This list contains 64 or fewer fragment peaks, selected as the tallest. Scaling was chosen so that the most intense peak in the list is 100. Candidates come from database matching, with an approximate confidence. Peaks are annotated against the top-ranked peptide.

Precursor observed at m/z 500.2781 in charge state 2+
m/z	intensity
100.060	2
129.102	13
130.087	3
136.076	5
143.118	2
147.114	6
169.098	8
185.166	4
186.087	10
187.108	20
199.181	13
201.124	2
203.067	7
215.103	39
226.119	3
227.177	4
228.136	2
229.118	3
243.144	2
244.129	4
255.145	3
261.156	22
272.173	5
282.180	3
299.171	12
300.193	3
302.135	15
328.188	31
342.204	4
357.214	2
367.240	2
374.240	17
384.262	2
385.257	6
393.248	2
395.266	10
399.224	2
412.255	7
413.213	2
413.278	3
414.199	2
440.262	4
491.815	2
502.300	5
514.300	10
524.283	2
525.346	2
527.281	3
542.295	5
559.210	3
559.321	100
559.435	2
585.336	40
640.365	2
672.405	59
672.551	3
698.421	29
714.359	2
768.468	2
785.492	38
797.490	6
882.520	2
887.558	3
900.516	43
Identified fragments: y2 +PR = 272.17, y3 +I = 385.26, y4 +E = 514.30, y5 +A = 585.34, y6 +I = 698.42, y7 +V = 797.49, b2 +SD = 203.07, b3 +V = 302.14, y2-NH3 = 255.15
Proposed peptide: SDVIAEIPR
P(correct): 99%
Not ruled out: n/a
Formula: C43H74N12O15; Theoretical neutral mass: 998.5397 Da; Precursor mass error: +2.0 ppm; Explained intensity: 18%; Cleavages seen: 6 of 8; Source protein: Polyferredoxin (ehaP, Q6LX89); Protein's organism: Methanococcus maripaludis
Probable second peptide in the scan: VDLIGQINK/2 at m/z 500.30, with y1 = 147.11, b2 = 215.10, y2 = 261.16, b3 = 328.19, y3 = 374.24, y4 = 502.30, y5 = 559.32, y6 = 672.41, y7 = 785.49, y8 = 900.52

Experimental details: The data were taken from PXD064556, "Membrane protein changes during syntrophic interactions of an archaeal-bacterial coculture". The study's record names Nitratidesulfovibrio vulgaris str. Hildenborough and Methanococcus maripaludis S2. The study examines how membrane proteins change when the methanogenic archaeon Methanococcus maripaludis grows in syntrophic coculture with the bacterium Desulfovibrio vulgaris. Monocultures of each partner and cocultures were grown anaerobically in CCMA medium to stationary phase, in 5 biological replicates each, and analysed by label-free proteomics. Sample details: treatment: monoculture; material: whole cells; medium: CCMA medium, anaerobic, 37 °C; time: stationary phase. Cleavage enzyme: trypsin. The measurements used Orbitrap Exploris 480 as the mass spectrometer and HCD for fragmentation.